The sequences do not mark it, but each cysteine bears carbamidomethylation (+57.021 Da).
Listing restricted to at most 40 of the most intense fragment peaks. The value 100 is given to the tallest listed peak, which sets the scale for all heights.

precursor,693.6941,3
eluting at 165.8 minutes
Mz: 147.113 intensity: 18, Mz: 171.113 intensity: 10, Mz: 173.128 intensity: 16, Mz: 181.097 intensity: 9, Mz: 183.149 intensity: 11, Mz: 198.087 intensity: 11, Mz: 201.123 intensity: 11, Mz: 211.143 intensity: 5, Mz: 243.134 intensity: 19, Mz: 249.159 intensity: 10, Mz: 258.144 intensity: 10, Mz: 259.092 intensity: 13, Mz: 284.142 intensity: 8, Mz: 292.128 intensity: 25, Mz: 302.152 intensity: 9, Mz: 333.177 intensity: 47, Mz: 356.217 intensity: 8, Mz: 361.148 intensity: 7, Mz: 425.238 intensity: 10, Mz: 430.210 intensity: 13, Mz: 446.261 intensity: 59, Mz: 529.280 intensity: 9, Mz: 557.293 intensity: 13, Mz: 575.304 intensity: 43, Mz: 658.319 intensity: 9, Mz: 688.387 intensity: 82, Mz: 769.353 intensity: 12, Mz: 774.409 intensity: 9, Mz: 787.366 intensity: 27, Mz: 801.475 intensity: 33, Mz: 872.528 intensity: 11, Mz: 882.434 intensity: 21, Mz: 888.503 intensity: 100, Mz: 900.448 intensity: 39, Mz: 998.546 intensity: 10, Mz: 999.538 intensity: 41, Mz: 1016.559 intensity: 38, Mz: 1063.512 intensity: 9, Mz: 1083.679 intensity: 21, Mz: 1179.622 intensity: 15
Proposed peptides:
1. (+42.01)-MKQVEELYQSLLELGEK: 0.70
2. MK(+42.01)QVEELYQSLLELGEK: 0.05
Peaks accounted for under the best match:
Mz: 147.113 intensity: 18 ion: y1, Mz: 171.113 intensity: 10 ion: LG internal, Mz: 173.128 intensity: 16 ion: SL-CO internal, Mz: 181.097 intensity: 9 ion: ?, Mz: 183.149 intensity: 11 ion: ?, Mz: 198.087 intensity: 11 ion: ?, Mz: 201.123 intensity: 11 ion: SL internal, Mz: 211.143 intensity: 5 ion: ?, Mz: 243.134 intensity: 19 ion: EL internal, Mz: 249.159 intensity: 10 ion: ?, Mz: 258.144 intensity: 10 ion: y2-H2O, Mz: 259.092 intensity: 13 ion: EE internal, Mz: 284.142 intensity: 8 ion: b2-H2O, Mz: 292.128 intensity: 25 ion: YQ internal, Mz: 302.152 intensity: 9 ion: b2, Mz: 333.177 intensity: 47 ion: y3, Mz: 356.217 intensity: 8 ion: LLE internal, Mz: 361.148 intensity: 7 ion: ?, Mz: 425.238 intensity: 10 ion: ?, Mz: 430.210 intensity: 13 ion: b3, Mz: 446.261 intensity: 59 ion: y4, Mz: 529.280 intensity: 9 ion: b4, Mz: 557.293 intensity: 13 ion: y5-H2O, Mz: 575.304 intensity: 43 ion: y5, Mz: 658.319 intensity: 9 ion: b5, Mz: 688.387 intensity: 82 ion: y6, Mz: 769.353 intensity: 12 ion: b6-H2O, Mz: 774.409 intensity: 9 ion: ?, Mz: 787.366 intensity: 27 ion: b6, Mz: 801.475 intensity: 33 ion: y7, Mz: 872.528 intensity: 11 ion: ?, Mz: 882.434 intensity: 21 ion: b7-H2O, Mz: 888.503 intensity: 100 ion: y8, Mz: 900.448 intensity: 39 ion: b7, Mz: 998.546 intensity: 10 ion: y9-H2O, Mz: 999.538 intensity: 41 ion: y9-NH3, Mz: 1016.559 intensity: 38 ion: y9, Mz: 1063.512 intensity: 9 ion: b8, Mz: 1083.679 intensity: 21 ion: ?, Mz: 1179.622 intensity: 15 ion: y10

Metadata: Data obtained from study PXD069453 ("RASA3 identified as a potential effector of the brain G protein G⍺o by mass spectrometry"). Sample species: Mus musculus. The sample: material: whole brain lysate immunoprecipitate; treatment: anti-Gαo IP, GTPγS; dose: 100 µM nucleotide; extract: gel plug in-gel tryptic digest. Proteolytic enzyme: trypsin. The mass spectrometer was Q Exactive Plus.